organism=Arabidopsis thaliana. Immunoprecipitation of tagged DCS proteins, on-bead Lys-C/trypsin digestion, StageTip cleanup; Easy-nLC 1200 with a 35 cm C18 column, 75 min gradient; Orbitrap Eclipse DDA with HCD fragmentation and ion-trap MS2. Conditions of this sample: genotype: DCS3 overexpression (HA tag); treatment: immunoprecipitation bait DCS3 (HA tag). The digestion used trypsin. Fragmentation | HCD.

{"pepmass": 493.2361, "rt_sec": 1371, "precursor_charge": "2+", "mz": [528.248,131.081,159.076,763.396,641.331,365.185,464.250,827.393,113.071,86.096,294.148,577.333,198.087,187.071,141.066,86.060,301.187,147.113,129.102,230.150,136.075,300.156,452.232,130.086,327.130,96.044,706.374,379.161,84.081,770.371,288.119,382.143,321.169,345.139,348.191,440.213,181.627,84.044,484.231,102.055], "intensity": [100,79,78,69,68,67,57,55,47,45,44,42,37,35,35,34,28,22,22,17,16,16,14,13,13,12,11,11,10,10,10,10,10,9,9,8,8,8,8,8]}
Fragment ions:
mz,ion
147.113,y(1) +K
294.148,y(2) +M[+15.9949]
365.185,y(3) +A
528.248,y(4) +Y
641.331,y(5) +L
321.169,y(5)++
770.371,y(6) +E
827.393,y(7) +G
159.076,b(2) +GT
345.139,b(4) +GE
129.102,y(1)-H2O
130.086,y(1)-NH3
230.150,y(2)-CH4SO
301.187,y(3)-CH4SO
464.250,y(4)-CH4SO
577.333,y(5)-CH4SO
706.374,y(6)-CH4SO
763.396,y(7)-CH4SO
141.066,b(2)-H2O
198.087,b(3)-H2O
327.130,b(4)-H2O
440.213,b(5)-H2O
131.081,a(2)
484.231,precursor-H2O++
187.071,GE internal
288.119,TGE internal
300.156,GEL internal
348.191,LYA internal
382.143,YAM[+15.9949] internal
84.044,immonium E-H2O
84.081,immonium K-NH3
86.096,immonium L/I
102.055,immonium E
136.075,immonium Y
Top hit: GTGELYAM[+15.9949]K, probability 99%
Theoretical neutral mass: 984.4586 Da | Precursor mass error: -1.0 ppm | Explained intensity: 89% | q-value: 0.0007 | Observed mass: 984.458 Da